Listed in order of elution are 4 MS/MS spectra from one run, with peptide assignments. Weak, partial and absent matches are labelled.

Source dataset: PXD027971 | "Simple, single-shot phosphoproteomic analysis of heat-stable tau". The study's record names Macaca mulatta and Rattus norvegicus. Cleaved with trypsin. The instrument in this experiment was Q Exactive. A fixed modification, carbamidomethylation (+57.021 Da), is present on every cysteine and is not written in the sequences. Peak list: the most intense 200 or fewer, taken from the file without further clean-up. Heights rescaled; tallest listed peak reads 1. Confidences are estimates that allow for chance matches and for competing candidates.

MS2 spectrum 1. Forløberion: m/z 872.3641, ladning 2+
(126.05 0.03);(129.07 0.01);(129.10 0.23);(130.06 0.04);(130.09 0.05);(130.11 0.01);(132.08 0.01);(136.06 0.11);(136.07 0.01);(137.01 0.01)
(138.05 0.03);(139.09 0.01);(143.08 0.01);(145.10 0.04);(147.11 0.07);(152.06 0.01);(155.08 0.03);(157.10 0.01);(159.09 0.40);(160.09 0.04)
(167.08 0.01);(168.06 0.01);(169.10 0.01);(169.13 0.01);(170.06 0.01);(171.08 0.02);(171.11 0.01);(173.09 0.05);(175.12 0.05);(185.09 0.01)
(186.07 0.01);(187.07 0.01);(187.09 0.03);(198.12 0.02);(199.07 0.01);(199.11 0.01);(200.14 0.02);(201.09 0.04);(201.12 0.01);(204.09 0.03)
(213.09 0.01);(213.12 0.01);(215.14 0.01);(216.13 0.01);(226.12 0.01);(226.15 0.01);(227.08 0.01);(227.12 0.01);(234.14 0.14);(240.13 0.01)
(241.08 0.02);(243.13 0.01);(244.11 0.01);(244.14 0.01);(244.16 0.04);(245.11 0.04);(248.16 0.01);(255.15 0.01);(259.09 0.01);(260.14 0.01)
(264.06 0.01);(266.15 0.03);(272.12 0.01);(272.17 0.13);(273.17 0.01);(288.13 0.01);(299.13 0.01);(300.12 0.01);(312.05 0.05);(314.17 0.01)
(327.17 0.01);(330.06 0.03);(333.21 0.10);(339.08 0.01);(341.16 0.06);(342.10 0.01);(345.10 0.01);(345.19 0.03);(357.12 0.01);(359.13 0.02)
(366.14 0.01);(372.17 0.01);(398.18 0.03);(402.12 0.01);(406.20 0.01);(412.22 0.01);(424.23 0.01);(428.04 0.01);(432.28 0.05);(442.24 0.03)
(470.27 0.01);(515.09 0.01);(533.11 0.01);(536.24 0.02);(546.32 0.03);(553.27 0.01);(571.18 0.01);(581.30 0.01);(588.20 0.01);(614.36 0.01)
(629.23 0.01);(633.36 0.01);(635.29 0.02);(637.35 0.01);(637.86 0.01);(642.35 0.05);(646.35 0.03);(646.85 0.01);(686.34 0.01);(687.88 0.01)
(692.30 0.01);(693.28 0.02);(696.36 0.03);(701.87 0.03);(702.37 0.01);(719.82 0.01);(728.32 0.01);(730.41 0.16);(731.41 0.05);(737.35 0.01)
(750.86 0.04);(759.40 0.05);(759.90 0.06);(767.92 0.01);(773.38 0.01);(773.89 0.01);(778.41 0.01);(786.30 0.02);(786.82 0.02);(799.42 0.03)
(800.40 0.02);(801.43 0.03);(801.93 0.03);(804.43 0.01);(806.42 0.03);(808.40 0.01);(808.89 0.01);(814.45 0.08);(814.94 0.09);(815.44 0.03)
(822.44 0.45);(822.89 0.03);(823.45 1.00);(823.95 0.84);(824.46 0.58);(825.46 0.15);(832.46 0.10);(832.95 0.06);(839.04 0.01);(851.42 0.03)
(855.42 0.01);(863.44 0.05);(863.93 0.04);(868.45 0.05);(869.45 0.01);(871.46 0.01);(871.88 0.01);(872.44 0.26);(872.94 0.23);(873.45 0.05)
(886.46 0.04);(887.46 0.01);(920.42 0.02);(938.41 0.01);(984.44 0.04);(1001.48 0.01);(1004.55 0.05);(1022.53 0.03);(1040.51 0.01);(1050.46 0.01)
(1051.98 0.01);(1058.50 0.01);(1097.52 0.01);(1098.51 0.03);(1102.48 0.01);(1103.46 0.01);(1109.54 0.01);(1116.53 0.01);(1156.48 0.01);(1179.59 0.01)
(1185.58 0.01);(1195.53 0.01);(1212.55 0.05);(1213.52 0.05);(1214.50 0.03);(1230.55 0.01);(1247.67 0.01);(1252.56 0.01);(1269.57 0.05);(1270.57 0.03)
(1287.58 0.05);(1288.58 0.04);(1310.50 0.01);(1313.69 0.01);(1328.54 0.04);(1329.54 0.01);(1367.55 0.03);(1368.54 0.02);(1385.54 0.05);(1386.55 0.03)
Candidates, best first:
#1 ATWGDGGDSS[Phospho]PSNVVSK - more likely than not, 80%
#2 ATWGDGGDS[Phospho]SPSNVVSK - less likely, 20%
Positional isomers that this scan does not fully resolve.
Assignments, assuming the first: 147.11 [y1 +K]; 234.14 [y2 +S]; 333.21 [y3 +V]; 432.28 [y4 +V]; 546.32 [y5 +N]; 633.36 [y6 +S]; 730.41 [y7 +P]; 984.44 [y9 +SS[Phospho]]; 1156.48 [y11 +GD]; 1328.54 [y13 +DG]; 1385.54 [y14 +G]; 693.28 [y14^2+]; 173.09 [b2 +AT]; 129.10 [y1-H2O]; 130.09 [y1-NH3]; 216.13 [y2-H2O]; 886.46 [y9-H3PO4]; 1001.48 [y10-H3PO4]; 1058.50 [y11-H3PO4]; 1230.55 [y13-H3PO4]; 1287.58 [y14-H3PO4]; 1367.55 [y14-H2O]; 155.08 [b2-H2O]; 341.16 [b3-H2O]; 398.18 [b4-H2O]; 145.10 [a2]; 299.13 [int PSN]; 345.10 [int DGGD]; 359.13 [int WGD]; 159.09 [imm. W]; 130.11 [y1-H2O iso1]; 160.09 [imm. W iso1]; 731.41 [y7 iso1]; 887.46 [y9-H3PO4 iso1]; 1288.58 [y14-H3PO4 iso1]; 1329.54 [y13 iso1]; 1368.54 [y14-H2O iso1]; 1386.55 [y14 iso1]

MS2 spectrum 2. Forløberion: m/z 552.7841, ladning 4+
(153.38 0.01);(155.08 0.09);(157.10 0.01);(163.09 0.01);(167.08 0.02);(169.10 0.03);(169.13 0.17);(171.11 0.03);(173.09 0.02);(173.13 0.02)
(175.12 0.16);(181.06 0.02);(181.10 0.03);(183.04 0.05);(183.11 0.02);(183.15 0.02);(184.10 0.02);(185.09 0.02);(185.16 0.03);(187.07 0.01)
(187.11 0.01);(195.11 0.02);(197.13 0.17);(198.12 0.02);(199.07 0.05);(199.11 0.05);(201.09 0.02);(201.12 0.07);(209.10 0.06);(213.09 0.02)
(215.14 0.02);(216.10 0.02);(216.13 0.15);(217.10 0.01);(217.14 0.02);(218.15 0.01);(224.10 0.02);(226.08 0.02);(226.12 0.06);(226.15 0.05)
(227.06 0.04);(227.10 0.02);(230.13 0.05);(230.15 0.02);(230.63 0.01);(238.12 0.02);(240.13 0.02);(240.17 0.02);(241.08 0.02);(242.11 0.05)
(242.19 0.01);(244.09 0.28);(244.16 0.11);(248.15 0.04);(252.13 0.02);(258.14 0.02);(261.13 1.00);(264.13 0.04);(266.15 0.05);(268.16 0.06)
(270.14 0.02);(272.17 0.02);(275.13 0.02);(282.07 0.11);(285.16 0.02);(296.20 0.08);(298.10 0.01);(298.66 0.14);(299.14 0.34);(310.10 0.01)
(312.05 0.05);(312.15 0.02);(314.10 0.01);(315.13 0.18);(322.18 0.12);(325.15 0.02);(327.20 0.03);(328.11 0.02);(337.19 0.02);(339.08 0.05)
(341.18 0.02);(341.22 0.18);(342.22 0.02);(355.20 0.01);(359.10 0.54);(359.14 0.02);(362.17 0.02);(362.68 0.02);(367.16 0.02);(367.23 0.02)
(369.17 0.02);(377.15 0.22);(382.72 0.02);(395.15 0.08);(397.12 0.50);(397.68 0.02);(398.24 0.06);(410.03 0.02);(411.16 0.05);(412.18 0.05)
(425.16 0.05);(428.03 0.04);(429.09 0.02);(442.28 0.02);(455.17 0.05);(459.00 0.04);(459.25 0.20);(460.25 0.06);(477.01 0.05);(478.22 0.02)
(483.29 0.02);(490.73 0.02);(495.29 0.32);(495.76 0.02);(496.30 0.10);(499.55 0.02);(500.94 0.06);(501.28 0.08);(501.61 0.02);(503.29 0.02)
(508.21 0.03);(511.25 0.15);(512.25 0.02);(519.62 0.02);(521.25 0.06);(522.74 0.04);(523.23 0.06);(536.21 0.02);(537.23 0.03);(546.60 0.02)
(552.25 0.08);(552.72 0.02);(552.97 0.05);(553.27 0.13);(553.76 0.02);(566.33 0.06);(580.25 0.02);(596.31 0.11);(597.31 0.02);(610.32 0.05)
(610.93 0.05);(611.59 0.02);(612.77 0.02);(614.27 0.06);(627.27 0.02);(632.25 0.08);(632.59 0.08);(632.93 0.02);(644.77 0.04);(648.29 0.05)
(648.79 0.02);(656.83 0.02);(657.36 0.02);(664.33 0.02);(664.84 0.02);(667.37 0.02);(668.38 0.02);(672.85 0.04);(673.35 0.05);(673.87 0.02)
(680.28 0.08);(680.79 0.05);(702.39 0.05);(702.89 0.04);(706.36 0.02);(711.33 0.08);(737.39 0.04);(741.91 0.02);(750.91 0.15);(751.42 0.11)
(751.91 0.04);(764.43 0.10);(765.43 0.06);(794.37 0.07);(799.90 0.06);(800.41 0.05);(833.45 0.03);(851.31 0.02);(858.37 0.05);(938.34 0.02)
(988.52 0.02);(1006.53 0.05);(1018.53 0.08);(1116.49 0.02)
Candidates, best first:
#1 DQAPVVPGSLKGQS[Phospho]PTAPGPPK - highly likely, 85%
#2 DQAPVVPGS[Phospho]LKGQSPTAPGPPK - less likely, 15%
Positional isomers that this scan does not fully resolve.
Assignments, assuming the first: 244.16 [y2 +PK]; 341.22 [y3 +P]; 171.11 [y3^2+]; 398.24 [y4 +G]; 495.29 [y5 +P]; 248.15 [y5^2+]; 566.33 [y6 +A]; 667.37 [y7 +T]; 764.43 [y8 +P]; 382.72 [y8^2+]; 1116.49 [y11 +GQS[Phospho]]; 799.90 [y16^2+]; 244.09 [b2 +DQ]; 315.13 [b3 +A]; 412.18 [b4 +P]; 511.25 [b5 +V]; 610.32 [b6 +V]; 226.15 [y2-H2O]; 833.45 [y9-H3PO4]; 1018.53 [y11-H3PO4]; 673.87 [y14-H3PO4^2+]; 702.39 [y15-H3PO4^2+]; 750.91 [y16-H3PO4^2+]; 226.08 [b2-H2O]; 227.06 [b2-NH3]; 298.10 [b3-NH3]; 395.15 [b4-NH3]; 216.10 [a2]; 224.10 [int PGS-H2O]; 226.12 [int APG]; 240.13 [int GSL-H2O]; 242.11 [int PGS]; 252.13 [int PGP]; 258.14 [int GSL]; 268.16 [int APV]; 270.14 [int PTA]; 296.20 [int PVV]; 341.18 [int VPGS]; 355.20 [int PGSL]; 367.23 [int APVV]; 483.29 [int PGSLK]; 342.22 [y3 iso1]; 496.30 [y5 iso1]; 512.25 [b5 iso1]; 702.89 [y15-H3PO4^2+ iso1]; 765.43 [y8 iso1]; 800.41 [y16^2+ iso1]

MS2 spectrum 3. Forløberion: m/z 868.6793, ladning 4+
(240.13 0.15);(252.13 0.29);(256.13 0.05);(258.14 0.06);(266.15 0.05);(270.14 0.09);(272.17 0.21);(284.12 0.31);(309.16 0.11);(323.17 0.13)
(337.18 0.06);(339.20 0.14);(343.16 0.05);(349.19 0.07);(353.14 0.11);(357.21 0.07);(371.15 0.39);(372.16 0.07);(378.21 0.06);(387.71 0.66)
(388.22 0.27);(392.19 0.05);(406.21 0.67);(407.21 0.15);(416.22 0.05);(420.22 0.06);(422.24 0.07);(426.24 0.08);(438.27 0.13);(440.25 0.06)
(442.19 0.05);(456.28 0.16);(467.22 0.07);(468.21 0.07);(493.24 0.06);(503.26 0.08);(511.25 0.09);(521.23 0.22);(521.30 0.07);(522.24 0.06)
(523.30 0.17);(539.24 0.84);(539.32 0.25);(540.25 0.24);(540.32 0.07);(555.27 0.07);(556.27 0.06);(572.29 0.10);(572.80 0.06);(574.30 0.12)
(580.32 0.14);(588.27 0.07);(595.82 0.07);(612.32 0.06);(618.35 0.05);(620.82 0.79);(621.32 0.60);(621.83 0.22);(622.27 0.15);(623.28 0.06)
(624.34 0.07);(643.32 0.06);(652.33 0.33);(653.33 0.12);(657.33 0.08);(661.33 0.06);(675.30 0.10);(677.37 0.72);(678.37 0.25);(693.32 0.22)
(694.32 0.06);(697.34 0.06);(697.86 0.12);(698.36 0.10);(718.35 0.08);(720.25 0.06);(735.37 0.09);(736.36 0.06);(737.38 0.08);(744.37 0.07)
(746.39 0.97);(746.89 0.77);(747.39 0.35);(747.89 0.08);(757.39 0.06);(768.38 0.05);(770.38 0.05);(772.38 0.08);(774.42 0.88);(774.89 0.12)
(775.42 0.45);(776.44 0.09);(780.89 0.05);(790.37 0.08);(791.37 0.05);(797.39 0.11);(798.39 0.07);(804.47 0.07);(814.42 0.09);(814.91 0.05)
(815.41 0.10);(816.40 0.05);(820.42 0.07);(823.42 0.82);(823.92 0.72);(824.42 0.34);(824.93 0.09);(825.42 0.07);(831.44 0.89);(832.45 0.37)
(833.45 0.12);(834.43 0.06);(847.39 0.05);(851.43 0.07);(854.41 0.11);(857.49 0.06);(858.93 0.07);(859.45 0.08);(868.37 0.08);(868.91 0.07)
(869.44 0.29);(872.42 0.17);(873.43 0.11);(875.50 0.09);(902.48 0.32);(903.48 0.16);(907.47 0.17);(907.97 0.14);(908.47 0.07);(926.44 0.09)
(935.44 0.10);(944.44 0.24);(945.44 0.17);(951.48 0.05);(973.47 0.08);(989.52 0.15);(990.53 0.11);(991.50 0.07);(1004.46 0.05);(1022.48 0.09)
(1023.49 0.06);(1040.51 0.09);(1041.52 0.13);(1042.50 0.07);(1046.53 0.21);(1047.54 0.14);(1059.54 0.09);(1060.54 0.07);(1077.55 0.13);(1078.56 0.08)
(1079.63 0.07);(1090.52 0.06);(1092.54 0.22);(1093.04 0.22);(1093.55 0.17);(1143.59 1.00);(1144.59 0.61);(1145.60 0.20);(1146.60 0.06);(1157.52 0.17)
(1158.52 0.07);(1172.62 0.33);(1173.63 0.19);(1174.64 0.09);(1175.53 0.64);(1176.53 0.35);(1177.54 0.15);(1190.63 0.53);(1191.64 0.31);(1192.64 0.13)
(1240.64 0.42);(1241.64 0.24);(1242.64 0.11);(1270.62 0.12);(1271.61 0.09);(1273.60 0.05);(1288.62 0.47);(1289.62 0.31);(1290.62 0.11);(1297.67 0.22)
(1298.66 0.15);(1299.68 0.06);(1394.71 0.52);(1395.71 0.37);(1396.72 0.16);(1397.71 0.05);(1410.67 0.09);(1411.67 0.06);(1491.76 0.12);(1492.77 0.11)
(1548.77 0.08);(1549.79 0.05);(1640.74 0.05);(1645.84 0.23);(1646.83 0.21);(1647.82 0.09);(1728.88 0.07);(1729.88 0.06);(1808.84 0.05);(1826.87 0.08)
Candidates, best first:
#1 EKVVT[Phospho]PPAASDIPADSPAPGPPGPPGSAGPPGPPGPR - almost certain, 98%
Assignments: 272.17 [y2 +PR]; 426.24 [y4 +PG]; 523.30 [y5 +P]; 580.32 [y6 +G]; 677.37 [y7 +P]; 774.42 [y8 +P]; 387.71 [y8^2+]; 831.44 [y9 +G]; 416.22 [y9^2+]; 902.48 [y10 +A]; 989.52 [y11 +S]; 1046.53 [y12 +G]; 1143.59 [y13 +P]; 572.29 [y13^2+]; 1240.64 [y14 +P]; 620.82 [y14^2+]; 1297.67 [y15 +G]; 1394.71 [y16 +P]; 697.86 [y16^2+]; 1491.76 [y17 +P]; 746.39 [y17^2+]; 774.89 [y18^2+ +G]; 1645.84 [y19 +P]; 823.42 [y19^2+]; 858.93 [y20^2+ +A]; 907.47 [y21^2+ +P]; 1092.54 [y25^2+]; 258.14 [b2 +EK]; 357.21 [b3 +V]; 456.28 [b4 +V]; 973.47 [b9]; 1175.53 [b11 +SD]; 588.27 [b11^2+]; 1288.62 [b12 +I]; 757.39 [y8-NH3]; 814.42 [y9-NH3]; 612.32 [y14-NH3^2+]; 240.13 [b2-H2O]; 339.20 [b3-H2O]; 438.27 [b4-H2O]; 539.32 [b5-H3PO4]; 875.50 [b9-H3PO4]; 1077.55 [b11-H3PO4]; 1157.52 [b11-H2O]; 1190.63 [b12-H3PO4]; 595.82 [b12-H3PO4^2+]; 737.38 [b15-H3PO4^2+]; 1640.74 [b16-H2O]; 780.89 [b16-H3PO4^2+]; 1728.88 [b18-H3PO4]; 1808.84 [b18-H2O]; 252.13 [int PGP]; 256.13 [int SPA]; 266.15 [int PPA]; 284.12 [int PAD]; 309.16 [int GPPG]; 323.17 [int PAPG]; 337.18 [int PPAA]; 349.19 [int PGPP]; 371.15 [int PADS]; 406.21 [int PGPPG]; 420.22 [int PAPGP]; 442.19 [int PAASD]; 467.22 [int PPGSAG]; 468.21 [int PADSP]; 493.24 [int PGPPGS]; 503.26 [int PGPPGP]; 539.24 [int PPAASD]; 555.27 [int PAASDI]; 372.16 [int PADS iso1]; 388.22 [y8^2+ iso1]; 407.21 [int PGPPG iso1]; 540.25 [int PPAASD iso1]; 540.32 [b5-H3PO4 iso1]; 572.80 [y13^2+ iso1]; 621.32 [y14^2+ iso1]; 621.83 [y14^2+ iso2]; 678.37 [y7 iso1]; 698.36 [y16^2+ iso1]; 746.89 [y17^2+ iso1]; 747.39 [y17^2+ iso2]; 747.89 [y17^2+ iso3]; 775.42 [y8 iso1]; 823.92 [y19^2+ iso1]; 824.42 [y19^2+ iso2]; 824.93 [y19^2+ iso3]; 832.45 [y9 iso1]; 833.45 [y9 iso2]; 903.48 [y10 iso1]; 907.97 [y21^2+ iso1]; 908.47 [y21^2+ iso2]; 990.53 [y11 iso1]; 1047.54 [y12 iso1]; 1078.56 [b11-H3PO4 iso1]; 1093.04 [y25^2+ iso1]; 1093.55 [y25^2+ iso2]; 1144.59 [y13 iso1]; 1145.60 [y13 iso2]; 1146.60 [y13 iso3]; 1158.52 [b11-H2O iso1]; 1176.53 [b11 iso1]; 1177.54 [b11 iso2]; 1191.64 [b12-H3PO4 iso1]; 1192.64 [b12-H3PO4 iso2]; 1241.64 [y14 iso1]; 1242.64 [y14 iso2]; 1289.62 [b12 iso1]; 1290.62 [b12 iso2]; 1298.66 [y15 iso1]; 1395.71 [y16 iso1]; 1396.72 [y16 iso2]; 1397.71 [y16 iso3]; 1492.77 [y17 iso1]; 1646.83 [y19 iso1]; 1729.88 [b18-H3PO4 iso1]

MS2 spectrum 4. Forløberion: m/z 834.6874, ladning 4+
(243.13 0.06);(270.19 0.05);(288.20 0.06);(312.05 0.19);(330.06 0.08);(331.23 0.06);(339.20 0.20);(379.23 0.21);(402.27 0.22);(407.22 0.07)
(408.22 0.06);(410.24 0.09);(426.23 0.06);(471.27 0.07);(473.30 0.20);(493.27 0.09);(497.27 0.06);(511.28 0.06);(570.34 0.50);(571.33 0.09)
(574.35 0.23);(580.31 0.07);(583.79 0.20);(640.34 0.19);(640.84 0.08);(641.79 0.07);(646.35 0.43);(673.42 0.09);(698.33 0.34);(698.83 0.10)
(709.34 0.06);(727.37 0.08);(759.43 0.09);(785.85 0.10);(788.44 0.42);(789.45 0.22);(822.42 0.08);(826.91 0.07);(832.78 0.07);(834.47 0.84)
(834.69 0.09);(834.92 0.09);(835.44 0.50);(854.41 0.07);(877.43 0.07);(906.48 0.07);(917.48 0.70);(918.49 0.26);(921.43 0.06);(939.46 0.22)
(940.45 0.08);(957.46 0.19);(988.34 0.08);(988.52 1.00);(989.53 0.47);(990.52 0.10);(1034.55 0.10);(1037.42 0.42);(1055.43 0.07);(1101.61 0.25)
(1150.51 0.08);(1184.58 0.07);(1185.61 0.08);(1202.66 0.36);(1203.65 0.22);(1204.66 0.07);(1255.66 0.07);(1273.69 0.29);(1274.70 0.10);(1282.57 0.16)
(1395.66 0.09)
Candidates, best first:
#1 RLSNVSSS[Phospho]GSINLLESPQLATLAEDVTAALAK - about even, 40%
#2 RLSNVSS[Phospho]SGSINLLESPQLATLAEDVTAALAK - less likely, 25%
#3 RLSNVS[Phospho]SSGSINLLESPQLATLAEDVTAALAK - less likely, 20%
#4 RLSNVSSSGS[Phospho]INLLESPQLATLAEDVTAALAK - less likely, 15%
Positional isomers that this scan does not fully resolve.
Assignments, assuming the first: 331.23 [y3 +LAK]; 402.27 [y4 +A]; 473.30 [y5 +A]; 574.35 [y6 +T]; 673.42 [y7 +V]; 788.44 [y8 +D]; 917.48 [y9 +E]; 988.52 [y10 +A]; 1101.61 [y11 +L]; 1202.66 [y12 +T]; 1273.69 [y13 +A]; 270.19 [b2 +RL]; 471.27 [b4 +SN]; 570.34 [b5 +V]; 1055.43 [b10]; 1282.57 [b12 +IN]; 641.79 [b12^2+]; 1395.66 [b13 +L]; 698.33 [b13^2+]; 1185.61 [y12-NH3]; 1255.66 [y13-H2O]; 640.34 [b6-NH3]; 727.37 [b7-NH3]; 957.46 [b10-H3PO4]; 1037.42 [b10-H2O]; 1150.51 [b11-H2O]; 1184.58 [b12-H3PO4]; 243.13 [int LE]; 339.20 [int PQL]; 410.24 [int PQLA]; 426.23 [int SPQL]; 511.28 [int PQLAT]; 698.83 [b13^2+ iso1]; 789.45 [y8 iso1]; 918.49 [y9 iso1]; 989.53 [y10 iso1]; 1203.65 [y12 iso1]; 1204.66 [y12 iso2]; 1274.70 [y13 iso1]